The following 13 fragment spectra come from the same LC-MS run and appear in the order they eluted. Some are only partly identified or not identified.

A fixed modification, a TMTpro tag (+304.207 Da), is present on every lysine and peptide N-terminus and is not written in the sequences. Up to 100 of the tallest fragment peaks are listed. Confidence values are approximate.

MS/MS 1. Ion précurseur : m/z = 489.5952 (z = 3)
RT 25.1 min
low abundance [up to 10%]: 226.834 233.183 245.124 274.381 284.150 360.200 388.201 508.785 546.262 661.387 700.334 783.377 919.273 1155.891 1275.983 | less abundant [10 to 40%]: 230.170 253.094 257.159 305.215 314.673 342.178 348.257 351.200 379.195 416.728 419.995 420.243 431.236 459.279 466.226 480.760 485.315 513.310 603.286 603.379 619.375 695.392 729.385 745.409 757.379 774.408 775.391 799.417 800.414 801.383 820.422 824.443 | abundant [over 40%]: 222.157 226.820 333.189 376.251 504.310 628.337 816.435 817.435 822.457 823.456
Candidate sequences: unidentified

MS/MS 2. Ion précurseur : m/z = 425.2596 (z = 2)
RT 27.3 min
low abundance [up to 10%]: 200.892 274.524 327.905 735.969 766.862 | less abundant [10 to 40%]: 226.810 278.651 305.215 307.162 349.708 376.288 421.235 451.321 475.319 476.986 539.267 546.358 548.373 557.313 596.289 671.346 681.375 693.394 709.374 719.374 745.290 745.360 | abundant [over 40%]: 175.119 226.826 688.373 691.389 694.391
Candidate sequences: no reliable match

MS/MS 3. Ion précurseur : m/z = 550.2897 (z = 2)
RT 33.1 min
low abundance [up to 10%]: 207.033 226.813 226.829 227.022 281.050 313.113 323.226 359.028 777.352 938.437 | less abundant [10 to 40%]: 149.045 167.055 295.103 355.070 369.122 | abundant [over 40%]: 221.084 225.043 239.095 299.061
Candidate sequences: unidentified

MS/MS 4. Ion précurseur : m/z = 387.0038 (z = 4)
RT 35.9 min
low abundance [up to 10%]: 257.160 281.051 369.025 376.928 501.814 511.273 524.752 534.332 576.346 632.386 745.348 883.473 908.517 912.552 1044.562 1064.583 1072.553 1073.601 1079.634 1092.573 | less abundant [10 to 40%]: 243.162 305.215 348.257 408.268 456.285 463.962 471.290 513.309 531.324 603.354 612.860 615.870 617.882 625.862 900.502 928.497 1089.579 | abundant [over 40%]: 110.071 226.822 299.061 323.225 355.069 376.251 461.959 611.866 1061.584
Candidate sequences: no peptide assigned

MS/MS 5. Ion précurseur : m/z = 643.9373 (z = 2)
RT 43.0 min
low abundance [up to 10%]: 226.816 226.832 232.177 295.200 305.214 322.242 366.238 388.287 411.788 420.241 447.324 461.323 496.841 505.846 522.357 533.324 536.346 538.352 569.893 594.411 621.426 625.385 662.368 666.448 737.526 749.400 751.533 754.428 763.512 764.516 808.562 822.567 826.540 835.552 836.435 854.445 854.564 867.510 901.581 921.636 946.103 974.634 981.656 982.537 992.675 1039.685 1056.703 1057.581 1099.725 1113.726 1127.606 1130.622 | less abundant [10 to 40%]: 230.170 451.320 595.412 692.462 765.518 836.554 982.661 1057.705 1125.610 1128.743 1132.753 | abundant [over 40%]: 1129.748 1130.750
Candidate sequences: not identified

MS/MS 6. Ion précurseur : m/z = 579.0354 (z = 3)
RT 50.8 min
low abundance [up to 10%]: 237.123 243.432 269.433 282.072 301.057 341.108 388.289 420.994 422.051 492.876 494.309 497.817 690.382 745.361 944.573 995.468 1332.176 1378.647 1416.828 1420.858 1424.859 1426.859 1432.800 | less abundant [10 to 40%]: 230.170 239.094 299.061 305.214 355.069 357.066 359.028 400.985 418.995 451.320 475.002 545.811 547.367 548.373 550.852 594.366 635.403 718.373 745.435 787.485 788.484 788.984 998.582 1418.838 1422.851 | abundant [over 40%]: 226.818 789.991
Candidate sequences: {"KSYISPK": 0.85}
Backbone bonds with an ion: 5 of 6
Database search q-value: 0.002
Fragment assignments: 451.320 y1+ | 548.373 y2+ | 635.403 y3+ | 998.582 y6+ | 494.309 b3++ | 550.852 b4++ | 594.366 b5++ | 305.214 cleaved tag

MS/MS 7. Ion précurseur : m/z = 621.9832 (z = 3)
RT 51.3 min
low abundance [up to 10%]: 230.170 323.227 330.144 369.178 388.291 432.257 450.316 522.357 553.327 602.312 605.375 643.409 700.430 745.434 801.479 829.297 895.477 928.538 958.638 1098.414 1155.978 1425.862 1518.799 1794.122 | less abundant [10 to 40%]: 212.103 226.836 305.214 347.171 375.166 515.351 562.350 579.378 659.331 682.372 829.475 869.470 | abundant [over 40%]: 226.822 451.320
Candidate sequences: no reliable match

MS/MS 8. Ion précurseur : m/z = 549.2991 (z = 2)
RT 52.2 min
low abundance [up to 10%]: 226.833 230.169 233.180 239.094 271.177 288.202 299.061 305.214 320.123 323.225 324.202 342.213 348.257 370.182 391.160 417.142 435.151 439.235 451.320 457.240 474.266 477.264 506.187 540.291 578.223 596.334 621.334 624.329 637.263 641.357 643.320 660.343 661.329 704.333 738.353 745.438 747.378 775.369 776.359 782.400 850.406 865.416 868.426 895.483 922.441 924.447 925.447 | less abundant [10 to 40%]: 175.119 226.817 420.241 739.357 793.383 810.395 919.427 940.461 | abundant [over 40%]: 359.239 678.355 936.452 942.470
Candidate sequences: {"STMDALR": 0.50}
Fragment assignments: 175.119 y1+ | 288.202 y2+ | 359.239 y3+ | 474.266 y4+ | 624.329 b3+ | 739.357 b4+ | 810.395 b5+ | 271.177 y2-NH3+ | 342.213 y3-NH3+ | 457.240 y4-NH3+ | 596.334 a3+ | 782.400 a5+ | 540.291 precursor-H2O++ | 305.214 cleaved tag

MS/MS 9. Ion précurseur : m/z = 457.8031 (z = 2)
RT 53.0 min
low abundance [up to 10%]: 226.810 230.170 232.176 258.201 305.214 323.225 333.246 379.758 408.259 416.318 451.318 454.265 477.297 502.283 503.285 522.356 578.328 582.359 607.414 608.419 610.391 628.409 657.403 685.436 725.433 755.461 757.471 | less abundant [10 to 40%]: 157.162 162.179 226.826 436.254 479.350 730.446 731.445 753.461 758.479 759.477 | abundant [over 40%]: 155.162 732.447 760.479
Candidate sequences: unknown

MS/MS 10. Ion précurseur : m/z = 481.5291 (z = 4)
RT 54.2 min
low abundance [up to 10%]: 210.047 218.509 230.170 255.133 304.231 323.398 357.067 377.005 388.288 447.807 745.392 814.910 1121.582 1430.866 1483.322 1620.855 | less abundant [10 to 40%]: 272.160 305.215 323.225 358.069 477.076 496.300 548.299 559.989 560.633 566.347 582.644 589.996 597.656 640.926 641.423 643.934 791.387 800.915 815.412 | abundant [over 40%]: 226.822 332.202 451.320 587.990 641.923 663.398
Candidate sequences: no confident match

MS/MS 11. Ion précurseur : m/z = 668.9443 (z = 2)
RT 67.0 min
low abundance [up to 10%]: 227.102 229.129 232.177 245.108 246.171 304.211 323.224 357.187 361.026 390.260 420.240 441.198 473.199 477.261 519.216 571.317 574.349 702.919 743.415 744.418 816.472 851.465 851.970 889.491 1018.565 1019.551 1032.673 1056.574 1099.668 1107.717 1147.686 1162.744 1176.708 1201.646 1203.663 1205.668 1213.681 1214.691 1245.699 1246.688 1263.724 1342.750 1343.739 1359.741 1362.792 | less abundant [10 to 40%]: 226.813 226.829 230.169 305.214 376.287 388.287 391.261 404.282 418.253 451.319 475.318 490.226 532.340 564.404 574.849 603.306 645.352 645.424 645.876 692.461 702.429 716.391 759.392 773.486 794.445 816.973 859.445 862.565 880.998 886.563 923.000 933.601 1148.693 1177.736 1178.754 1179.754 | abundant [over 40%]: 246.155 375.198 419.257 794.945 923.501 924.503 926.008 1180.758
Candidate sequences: {"LGGLAGLK": 0.45}
Fragment assignments: 451.319 y1+ | 564.404 y2+ | 692.461 y4+ | 862.565 y6+ | 475.318 b2+ | 532.340 b3+ | 645.424 b4+ | 773.486 b6+ | 886.563 b7+ | 305.214 cleaved tag
Probably mixed in: NPEVDKLIDEAR, 3+, precursor 669.72. Ions: 246.155 y2+ | 375.198 y3+ | 490.226 y4+ | 603.306 y5+ | 645.352 b3+ | 716.391 y6+ | 744.418 b4+ | 859.445 b5+ | 1148.693 y7+ | 1263.724 y8+ | 1362.792 y9+

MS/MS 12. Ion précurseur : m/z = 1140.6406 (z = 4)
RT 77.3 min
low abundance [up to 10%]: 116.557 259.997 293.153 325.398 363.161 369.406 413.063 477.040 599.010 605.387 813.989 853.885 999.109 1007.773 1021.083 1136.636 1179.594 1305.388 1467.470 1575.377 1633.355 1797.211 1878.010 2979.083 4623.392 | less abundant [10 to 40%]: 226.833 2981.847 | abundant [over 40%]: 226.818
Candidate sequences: unassigned

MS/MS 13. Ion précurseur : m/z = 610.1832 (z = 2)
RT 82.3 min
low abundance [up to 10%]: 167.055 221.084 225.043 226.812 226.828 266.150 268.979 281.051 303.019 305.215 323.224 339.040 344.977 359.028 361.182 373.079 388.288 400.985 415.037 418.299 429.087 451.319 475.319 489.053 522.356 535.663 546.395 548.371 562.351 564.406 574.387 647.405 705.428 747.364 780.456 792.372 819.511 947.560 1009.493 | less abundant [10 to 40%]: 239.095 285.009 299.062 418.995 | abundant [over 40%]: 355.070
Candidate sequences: unassigned

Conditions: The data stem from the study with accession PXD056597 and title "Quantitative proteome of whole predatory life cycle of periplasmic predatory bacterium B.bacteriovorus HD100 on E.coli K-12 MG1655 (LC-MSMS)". The material is from Bdellovibrio bacteriovorus HD100. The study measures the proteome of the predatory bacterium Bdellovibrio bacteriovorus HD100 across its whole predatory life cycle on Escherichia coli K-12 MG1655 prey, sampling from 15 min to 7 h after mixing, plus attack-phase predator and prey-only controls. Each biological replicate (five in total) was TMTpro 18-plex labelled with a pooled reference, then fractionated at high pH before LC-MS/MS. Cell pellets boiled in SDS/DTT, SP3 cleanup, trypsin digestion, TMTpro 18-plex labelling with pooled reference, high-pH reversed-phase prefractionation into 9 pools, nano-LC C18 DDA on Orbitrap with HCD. Conditions of this sample: strain: HD100 and K-12 MG1655; material: cell pellet; genotype: wild type; medium: Ca/HEPES buffer. The digestion used trypsin. Instrument = Orbitrap Fusion Lumos.